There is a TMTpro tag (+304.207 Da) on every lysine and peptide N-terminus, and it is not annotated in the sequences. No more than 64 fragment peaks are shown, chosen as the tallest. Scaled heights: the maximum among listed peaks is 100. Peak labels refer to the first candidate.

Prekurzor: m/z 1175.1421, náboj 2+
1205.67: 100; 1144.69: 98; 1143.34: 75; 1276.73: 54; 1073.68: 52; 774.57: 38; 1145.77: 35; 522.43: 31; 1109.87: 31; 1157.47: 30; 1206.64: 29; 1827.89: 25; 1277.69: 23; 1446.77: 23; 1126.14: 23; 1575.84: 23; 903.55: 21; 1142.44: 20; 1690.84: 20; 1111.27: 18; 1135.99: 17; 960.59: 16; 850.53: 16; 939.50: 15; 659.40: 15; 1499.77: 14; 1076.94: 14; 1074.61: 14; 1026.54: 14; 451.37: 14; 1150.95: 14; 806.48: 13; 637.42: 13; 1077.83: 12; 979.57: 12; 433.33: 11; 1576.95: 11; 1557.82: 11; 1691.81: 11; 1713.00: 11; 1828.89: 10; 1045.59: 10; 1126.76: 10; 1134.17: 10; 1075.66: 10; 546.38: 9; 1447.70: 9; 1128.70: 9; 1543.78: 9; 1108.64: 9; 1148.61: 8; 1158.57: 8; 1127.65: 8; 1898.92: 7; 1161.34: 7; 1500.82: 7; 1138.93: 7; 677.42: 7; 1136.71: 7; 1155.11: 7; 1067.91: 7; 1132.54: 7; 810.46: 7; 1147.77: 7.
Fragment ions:
b1	433.33
y1	451.37
y2	522.43
b2	546.38
y3	637.42
b3	659.40
b4	774.57
y6	850.53
b5	903.55
b6	960.59
y7	979.57
a7	1045.59
b7	1073.68
b7+i	1074.61
y8	1108.64
b8-18	1126.76
b8	1144.69
b8+i	1145.77
y9	1205.67
y9+i	1206.64
y10	1276.73
y10+i	1277.69
y12	1446.77
y12+i	1447.70
b11	1499.77
b11+i	1500.82
y13-18	1557.82
y13	1575.84
y13+i	1576.95
y14	1690.84
y14+i	1691.81
b14	1713.00
b15	1827.89
b15+i	1828.89
b16	1898.92
Suggested sequence: QLIDEGIAPEEGGVDAK
How sure: high, 99%
Close rivals: none
Chemical formula: C90[13C]14H171N21[15N]4O35
Precursor error: -1.0 ppm

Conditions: Sample species: Homo sapiens. Conditions of this sample: strain: HEK293T; material: cultured cells; extract: AHA-labelled newly synthesized proteins, streptavidin enrichment. Digested with trypsin. The instrument was Orbitrap Fusion Lumos, and the fragmentation method was CID. Fragment masses are of low resolution, good to about 0.5 m/z.